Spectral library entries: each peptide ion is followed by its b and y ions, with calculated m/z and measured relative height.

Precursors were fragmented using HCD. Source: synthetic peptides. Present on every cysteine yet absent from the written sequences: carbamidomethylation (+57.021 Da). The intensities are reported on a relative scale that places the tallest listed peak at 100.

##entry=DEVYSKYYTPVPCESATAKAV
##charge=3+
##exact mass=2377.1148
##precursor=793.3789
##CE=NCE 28
│ mass │ RA │ Ion │
│ 118.09 │ 2 │ y1 │
│ 189.12 │ 6 │ y2 │
│ 245.08 │ 41 │ b2 │
│ 317.22 │ 7 │ y3 │
│ 344.15 │ 21 │ b3 │
│ 388.26 │ 2 │ y4 │
│ 489.30 │ 5 │ y5 │
│ 507.21 │ 6 │ b4 │
│ 517.25 │ 100 │ y10^2 │
│ 560.34 │ 2 │ y6 │
│ 575.26 │ 3 │ b9^2 │
│ 594.24 │ 6 │ b5 │
│ 615.31 │ 6 │ y12^2 │
│ 623.78 │ 6 │ b10^2 │
│ 647.37 │ 7 │ y7 │
│ 665.84 │ 2 │ y13^2 │
│ 722.34 │ 4 │ b6 │
│ 776.41 │ 6 │ y8 │
│ 885.40 │ 11 │ b7 │
│ 936.45 │ 11 │ y9 │
│ 1018.00 │ 2 │ y18^2 │
│ 1033.50 │ 85 │ y10 │
│ 1048.46 │ 8 │ b8 │
│ 1067.53 │ 2 │ y19^2 │
│ 1149.51 │ 19 │ b9 │
│ 1229.62 │ 6 │ y12 │
│ 1345.63 │ 7 │ b11 │

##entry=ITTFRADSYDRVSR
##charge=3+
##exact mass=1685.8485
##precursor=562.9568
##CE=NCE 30
│ mass │ RA │ Ion │
│ 175.12 │ 10 │ y1 │
│ 215.14 │ 8 │ b2 │
│ 259.16 │ 29 │ y4^2 │
│ 262.15 │ 2 │ y2 │
│ 361.22 │ 3 │ y3 │
│ 398.21 │ 1 │ y6^2 │
│ 441.73 │ 100 │ y7^2 │
│ 517.32 │ 1 │ y4 │
│ 534.76 │ 5 │ y9^2 │
│ 663.83 │ 2 │ b11^2 │
│ 686.34 │ 1 │ y11^2 │
│ 736.87 │ 3 │ y12^2 │
│ 756.88 │ 5 │ b13^2 │
│ 787.39 │ 5 │ y13^2 │
│ 805.42 │ 35 │ b7 │
│ 1170.54 │ 5 │ b10 │

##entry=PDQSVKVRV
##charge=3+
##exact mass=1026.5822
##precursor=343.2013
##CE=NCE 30
│ mass │ RA │ Ion │
│ 118.09 │ 6 │ y1 │
│ 213.09 │ 15 │ b2 │
│ 251.18 │ 9 │ y4^2 │
│ 274.19 │ 50 │ y2 │
│ 341.15 │ 25 │ b3 │
│ 344.23 │ 19 │ y6^2 │
│ 373.26 │ 80 │ y3 │
│ 408.26 │ 13 │ y7^2 │
│ 428.18 │ 25 │ b4 │
│ 465.77 │ 60 │ y8^2 │
│ 501.35 │ 100 │ y4 │
│ 600.42 │ 22 │ y5 │
│ 687.45 │ 75 │ y6 │

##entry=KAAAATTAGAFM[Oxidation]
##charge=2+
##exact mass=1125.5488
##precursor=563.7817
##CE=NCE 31
│ mass │ RA │ Ion │
│ 166.05 │ 100 │ y1 │
│ 200.14 │ 1 │ b2 │
│ 271.18 │ 3 │ b3 │
│ 313.12 │ 82 │ y2 │
│ 342.21 │ 5 │ b4 │
│ 343.70 │ 1 │ b8^2 │
│ 372.21 │ 4 │ b9^2 │
│ 384.16 │ 7 │ y3 │
│ 407.72 │ 3 │ b10^2 │
│ 413.25 │ 11 │ b5 │
│ 441.18 │ 7 │ y4 │
│ 512.22 │ 5 │ y5 │
│ 514.30 │ 5 │ b6 │
│ 613.27 │ 4 │ y6 │
│ 615.35 │ 5 │ b7 │
│ 686.38 │ 9 │ b8 │
│ 714.31 │ 2 │ y7 │
│ 743.40 │ 14 │ b9 │
│ 785.35 │ 1 │ y8 │
│ 814.44 │ 52 │ b10 │
│ 961.51 │ 32 │ b11 │

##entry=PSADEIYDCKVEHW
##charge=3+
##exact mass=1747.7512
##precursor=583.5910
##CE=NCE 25
│ mass │ RA │ Ion │
│ 185.09 │ 23 │ b2 │
│ 205.10 │ 22 │ y1 │
│ 256.13 │ 5 │ b3 │
│ 342.16 │ 13 │ y2 │
│ 349.68 │ 2 │ y5^2 │
│ 371.16 │ 11 │ b4 │
│ 429.70 │ 52 │ y6^2 │
│ 471.20 │ 6 │ y3 │
│ 487.21 │ 9 │ y7^2 │
│ 500.20 │ 18 │ b5 │
│ 568.75 │ 15 │ y8^2 │
│ 570.27 │ 14 │ y4 │
│ 613.28 │ 20 │ b6 │
│ 625.29 │ 9 │ y9^2 │
│ 639.79 │ 2 │ b11^2 │
│ 689.81 │ 17 │ y10^2 │
│ 698.36 │ 6 │ y5 │
│ 704.31 │ 11 │ b12^2 │
│ 747.32 │ 17 │ y11^2 │
│ 772.84 │ 36 │ b13^2 │
│ 776.35 │ 5 │ b7 │
│ 782.84 │ 52 │ y12^2 │
│ 826.36 │ 100 │ y13^2 │
│ 858.39 │ 10 │ y6 │
│ 891.37 │ 17 │ b8 │
│ 973.42 │ 13 │ y7 │
│ 1051.40 │ 2 │ b9 │
│ 1136.48 │ 13 │ y8 │
│ 1249.57 │ 3 │ y9 │

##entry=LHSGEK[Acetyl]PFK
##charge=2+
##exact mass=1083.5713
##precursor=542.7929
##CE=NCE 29
│ mass │ RA │ Ion │
│ 147.11 │ 6 │ y1 │
│ 251.15 │ 67 │ b2 │
│ 294.18 │ 3 │ y2 │
│ 338.18 │ 7 │ b3 │
│ 347.68 │ 2 │ b6^2 │
│ 391.23 │ 26 │ y3 │
│ 396.21 │ 2 │ b7^2 │
│ 486.25 │ 75 │ y8^2 │
│ 524.25 │ 2 │ b5 │
│ 561.34 │ 7 │ y4 │
│ 690.38 │ 1 │ y5 │
│ 694.35 │ 9 │ b6 │
│ 747.40 │ 16 │ y6 │
│ 834.44 │ 100 │ y7 │
│ 938.47 │ 3 │ b8 │
│ 971.49 │ 3 │ y8 │

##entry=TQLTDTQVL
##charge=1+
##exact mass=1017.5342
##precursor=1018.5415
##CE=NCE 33
│ mass │ RA │ Ion │
│ 132.10 │ 3 │ y1 │
│ 230.11 │ 100 │ b2 │
│ 231.17 │ 1 │ y2 │
│ 343.20 │ 34 │ b3 │
│ 359.23 │ 2 │ y3 │
│ 559.27 │ 27 │ b5 │
│ 660.32 │ 13 │ b6 │
│ 788.38 │ 10 │ b7 │
│ 887.45 │ 6 │ b8 │

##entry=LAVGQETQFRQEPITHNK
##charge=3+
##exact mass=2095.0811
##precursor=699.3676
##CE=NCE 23
│ mass │ RA │ Ion │
│ 185.13 │ 38 │ b2 │
│ 284.20 │ 12 │ b3 │
│ 635.34 │ 8 │ y10^2 │
│ 694.35 │ 12 │ b12^2 │
│ 709.40 │ 12 │ y6 │
│ 749.89 │ 15 │ y12^2 │
│ 814.41 │ 23 │ y13^2 │
│ 878.44 │ 15 │ y14^2 │
│ 906.95 │ 100 │ y15^2 │
│ 956.49 │ 58 │ y16^2 │
│ 992.01 │ 15 │ y17^2 │

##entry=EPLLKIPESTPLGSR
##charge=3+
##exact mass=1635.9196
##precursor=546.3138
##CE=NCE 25
│ mass │ RA │ Ion │
│ 227.10 │ 3 │ b2 │
│ 265.16 │ 21 │ y5^2 │
│ 315.68 │ 2 │ y6^2 │
│ 319.17 │ 3 │ y3 │
│ 340.19 │ 5 │ b3 │
│ 423.72 │ 2 │ y8^2 │
│ 432.26 │ 2 │ y4 │
│ 453.27 │ 10 │ b4 │
│ 472.25 │ 4 │ y9^2 │
│ 528.79 │ 2 │ y10^2 │
│ 529.31 │ 29 │ y5 │
│ 592.84 │ 100 │ y11^2 │
│ 630.36 │ 2 │ y6 │
│ 649.38 │ 16 │ y12^2 │
│ 705.92 │ 6 │ y13^2 │
│ 717.39 │ 3 │ y7 │
│ 754.45 │ 20 │ y14^2 │
│ 943.48 │ 1 │ y9 │

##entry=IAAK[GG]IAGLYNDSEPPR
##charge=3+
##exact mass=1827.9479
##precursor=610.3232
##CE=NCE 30
│ mass │ RA │ Ion │
│ 175.12 │ 12 │ y1 │
│ 185.13 │ 30 │ b2 │
│ 256.17 │ 5 │ b3 │
│ 272.17 │ 7 │ y2 │
│ 369.22 │ 100 │ y3 │
│ 370.23 │ 13 │ b7^2 │
│ 407.69 │ 3 │ y7^2 │
│ 489.22 │ 5 │ y8^2 │
│ 498.30 │ 17 │ b4 │
│ 574.27 │ 2 │ y10^2 │
│ 585.30 │ 56 │ y5 │
│ 611.39 │ 9 │ b5 │
│ 666.35 │ 2 │ b12^2 │
│ 682.42 │ 7 │ b6 │
│ 700.33 │ 49 │ y6 │
│ 739.45 │ 26 │ b7 │
│ 787.40 │ 5 │ y13^2 │
│ 814.37 │ 76 │ y7 │
│ 822.92 │ 7 │ y14^2 │
│ 852.53 │ 37 │ b8 │
│ 858.44 │ 5 │ y15^2 │
│ 977.43 │ 35 │ y8 │
│ 1015.59 │ 9 │ b9 │
│ 1090.52 │ 3 │ y9 │
│ 1147.54 │ 16 │ y10 │
│ 1218.57 │ 18 │ y11 │
│ 1331.66 │ 7 │ y12 │

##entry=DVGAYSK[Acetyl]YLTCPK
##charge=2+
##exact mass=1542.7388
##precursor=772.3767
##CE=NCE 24
│ mass │ RA │ Ion │
│ 147.11 │ 2 │ y1 │
│ 215.10 │ 23 │ b2 │
│ 244.17 │ 33 │ y2 │
│ 272.12 │ 54 │ b3 │
│ 343.16 │ 54 │ b4 │
│ 391.20 │ 1 │ y6^2 │
│ 404.20 │ 44 │ y3 │
│ 476.25 │ 3 │ y7^2 │
│ 505.24 │ 40 │ y4 │
│ 506.22 │ 21 │ b5 │
│ 519.77 │ 8 │ y8^2 │
│ 593.26 │ 7 │ b6 │
│ 601.30 │ 34 │ y9^2 │
│ 618.33 │ 32 │ y5 │
│ 636.82 │ 8 │ y10^2 │
│ 665.33 │ 28 │ y11^2 │
│ 714.86 │ 3 │ y12^2 │
│ 763.36 │ 26 │ b7 │
│ 781.39 │ 60 │ y6 │
│ 926.43 │ 10 │ b8 │
│ 951.50 │ 32 │ y7 │
│ 1038.53 │ 100 │ y8 │
│ 1039.51 │ 20 │ b9 │
│ 1140.56 │ 6 │ b10 │
│ 1201.59 │ 83 │ y9 │
│ 1272.63 │ 9 │ y10 │
│ 1300.59 │ 3 │ b11 │
│ 1329.65 │ 36 │ y11 │

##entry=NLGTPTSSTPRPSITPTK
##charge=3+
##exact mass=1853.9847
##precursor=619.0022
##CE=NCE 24
│ mass │ RA │ Ion │
│ 228.13 │ 27 │ b2 │
│ 285.16 │ 7 │ b3 │
│ 345.21 │ 3 │ y3 │
│ 386.20 │ 13 │ b4 │
│ 636.35 │ 2 │ y12^2 │
│ 686.88 │ 2 │ y13^2 │
│ 735.40 │ 88 │ y14^2 │
│ 785.93 │ 15 │ y15^2 │
│ 814.44 │ 100 │ y16^2 │